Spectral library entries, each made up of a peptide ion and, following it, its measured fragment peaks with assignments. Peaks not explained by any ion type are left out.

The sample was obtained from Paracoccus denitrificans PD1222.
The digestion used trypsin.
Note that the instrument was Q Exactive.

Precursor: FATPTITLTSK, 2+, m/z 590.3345
84.082 11 imm K-NH3
86.097 53 imm L/I
120.081 100 imm F
129.103 20 y1-H2O
130.087 8 y1-NH3
147.113 13 y1
171.113 15 int TP-CO
173.092 20 int AT
181.097 14 int TP-H2O
187.144 7 int TI-CO
191.118 61 a2
199.108 17 int TP
215.140 7 int TI
219.113 95 b2
234.145 14 y2
320.160 19 b3
335.195 13 y3
413.240 6 int TPTI
430.758 40 y8^2
448.275 10 y4
472.277 25 y9-H2O^2
481.281 3 y9^2
507.797 7 y10-H2O^2
549.326 30 y5
627.376 2 int PTITLT
662.407 19 y6
763.457 27 y7
860.510 54 y8
961.553 14 y9
1032.595 5 y10
Match confidence: 99%

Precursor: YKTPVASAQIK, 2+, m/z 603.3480
84.045 3 imm Q-NH3
84.082 13 imm K-NH3
86.097 6 imm L/I
101.072 3 imm Q
129.103 100 y1-H2O
130.086 3 y1-NH3
136.076 14 imm Y
147.113 7 y1
169.133 3 int PV-CO
181.097 3 int TP-H2O
197.129 3 int PV
199.109 2 int TP
230.150 2 int KT
240.134 3 int VAS-H2O
258.145 10 int VAS
260.197 4 y2
268.167 4 int PVA
274.153 1 b2-H2O
275.140 8 b2-NH3
287.134 3 int SAQ
292.166 45 b2
358.172 1 int ASAQ
371.227 2 y3-NH3
375.203 3 b3-H2O
388.255 3 y3
393.213 20 b3
407.245 5 y8^2
426.234 1 int PVASA
457.767 1 y9^2
459.291 3 y4
546.327 7 y5
554.293 6 int PVASAQ
594.339 2 precursor-H2O^2
617.362 11 y6
716.430 3 y7
813.483 46 y8
896.527 6 y9-H2O
914.530 21 y9
Match confidence: 99%

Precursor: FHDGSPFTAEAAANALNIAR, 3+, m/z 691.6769
143.083 7 int AA
155.081 7 int TA-H2O
158.092 7 y1-NH3
173.093 22 int TA
175.120 45 y1
186.088 9 int AN
201.087 36 int AE
228.135 21 int LN
245.128 7 int PF
246.156 20 y2
257.125 6 int AAN
285.133 18 b2
302.136 11 int TAE
359.238 7 y3
436.191 27 b8-H2O^2
471.709 37 b9-H2O^2
473.285 47 y4
480.712 22 b9^2
526.207 6 b5-H2O
536.231 6 b10-H2O^2
544.218 22 b5
545.233 26 b10^2
571.751 12 b11-H2O^2
580.757 29 b11^2
586.367 57 y5
657.405 44 y6
754.421 7 y7-NH3
771.448 100 y7
788.338 27 b7
825.453 10 y8-NH3
842.489 88 y8
871.382 29 b8-H2O
889.389 9 b8
896.488 10 y9-NH3
913.519 61 y9
942.414 11 b9-H2O
960.428 26 b9
984.567 43 y10
1089.472 26 b10
1113.607 11 y11
1160.511 9 b11
Match confidence: 99%

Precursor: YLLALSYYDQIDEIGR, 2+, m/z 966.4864
136.076 52 imm Y
175.119 17 y1
185.129 8 int LA
201.124 5 int LS
227.176 5 int LL
232.141 17 y2
249.160 61 a2
277.155 90 b2
298.213 20 int LLA
345.222 19 y3
390.239 40 b3
433.284 13 a4
461.278 36 b4
474.267 21 y4
589.294 16 y5
702.384 6 y6
830.438 26 y7
945.464 37 y8
1108.534 48 y9
1271.596 42 y10
1358.629 100 y11
1471.717 50 y12
1542.752 29 y13
1655.821 14 y14
Match confidence: 90%